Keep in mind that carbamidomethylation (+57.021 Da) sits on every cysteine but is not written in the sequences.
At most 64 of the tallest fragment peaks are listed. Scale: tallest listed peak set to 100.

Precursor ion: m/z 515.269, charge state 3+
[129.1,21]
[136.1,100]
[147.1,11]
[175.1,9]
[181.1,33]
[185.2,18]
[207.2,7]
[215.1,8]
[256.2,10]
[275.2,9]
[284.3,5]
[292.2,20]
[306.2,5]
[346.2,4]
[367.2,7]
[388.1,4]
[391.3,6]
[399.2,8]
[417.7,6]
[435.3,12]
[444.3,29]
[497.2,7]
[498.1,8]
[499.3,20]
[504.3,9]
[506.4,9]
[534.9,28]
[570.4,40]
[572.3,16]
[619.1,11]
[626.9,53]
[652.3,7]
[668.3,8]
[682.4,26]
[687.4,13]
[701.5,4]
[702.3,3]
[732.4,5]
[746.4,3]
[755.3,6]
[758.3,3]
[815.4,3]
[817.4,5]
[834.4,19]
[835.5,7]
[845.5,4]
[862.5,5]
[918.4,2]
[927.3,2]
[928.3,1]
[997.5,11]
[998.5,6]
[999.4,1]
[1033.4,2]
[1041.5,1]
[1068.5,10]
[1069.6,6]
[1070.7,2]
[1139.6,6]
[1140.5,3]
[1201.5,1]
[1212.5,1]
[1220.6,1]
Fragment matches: 175.1 = y1 +R | 444.3 = y4 +PTA | 572.3 = y5 +K | 687.4 = y6 +D | 834.4 = y7 +F | 417.7 = y7^2 | 997.5 = y8 +Y | 499.3 = y8^2 | 1068.5 = y9 +A | 534.9 = y9^2 | 1139.6 = y10 +A | 570.4 = y10^2 | 626.9 = y11^2 +L | 292.2 = b2 +YQ | 817.4 = y7-NH3 | 275.2 = b2-NH3 | 388.1 = b3-NH3 | 136.1 = imm(Y) | 835.5 = y7 M+1 | 998.5 = y8 M+1 | 1069.6 = y9 M+1 | 1140.5 = y10 M+1
First choice: YQLAAYFDKPTAR - very strong
Elemental formula: C72H106N18O20
Calculated mass: 1542.7831 Da
Intensity explained: 59%
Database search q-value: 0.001
Termini: one end was not made by the enzyme
Residues whose order the peaks leave open: Y1-Q2, P10-A12

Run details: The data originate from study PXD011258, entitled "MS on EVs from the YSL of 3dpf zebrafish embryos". The sample comes from Danio rerio. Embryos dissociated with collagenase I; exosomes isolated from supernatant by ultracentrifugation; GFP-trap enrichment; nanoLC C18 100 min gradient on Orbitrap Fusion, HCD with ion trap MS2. Experimental condition: material: extracellular vesicles. Digestion: trypsin. Precursors were fragmented using HCD; instrument: LTQ Orbitrap. Fragment tolerance: 0.5 m/z.